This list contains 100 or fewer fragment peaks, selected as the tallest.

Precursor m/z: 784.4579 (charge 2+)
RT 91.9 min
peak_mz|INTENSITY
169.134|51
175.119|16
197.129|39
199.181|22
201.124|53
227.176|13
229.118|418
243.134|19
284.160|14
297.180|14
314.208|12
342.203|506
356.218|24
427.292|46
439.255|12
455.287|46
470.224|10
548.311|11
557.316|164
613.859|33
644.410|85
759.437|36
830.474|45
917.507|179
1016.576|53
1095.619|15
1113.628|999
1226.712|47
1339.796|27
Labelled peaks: int(PV-CO) = 169.134; y1 = 175.119; int(PV) = 197.129; int(LL-CO) = 199.181; a2 = 201.124; int(LL) = 227.176; b2 = 229.118; int(EL) = 243.134; int(PVS) = 284.160; a3 = 314.208; b3 = 342.203; int(ELL) = 356.218; a4 = 427.292; b4 = 455.287; int(PVSAD) = 470.224; y11-H2O^2+ = 548.311; y11^2+ = 557.316; y12^2+ = 613.859; y6 = 644.410; y7 = 759.437; y8 = 830.474; y9 = 917.507; y10 = 1016.576; y11-H2O = 1095.619; y11 = 1113.628; y12 = 1226.712; y13 = 1339.796
Possible sequences:
1. VELLPVSADSGLVLR | 0.99
Modifications: none; Elemental formula: C70H122N18O22; Calculated mass: 1566.8981 Da; Share of listed intensity explained: 99%; Precursor neutral mass: 1566.901 Da; Residues the ladder does not order: V1-E2, S10-L14

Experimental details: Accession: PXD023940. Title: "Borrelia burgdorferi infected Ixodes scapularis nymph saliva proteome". Sample conditions: organism: Ixodes scapularis; material: saliva. Digestion was done with trypsin. Note that the instrument was Q Exactive.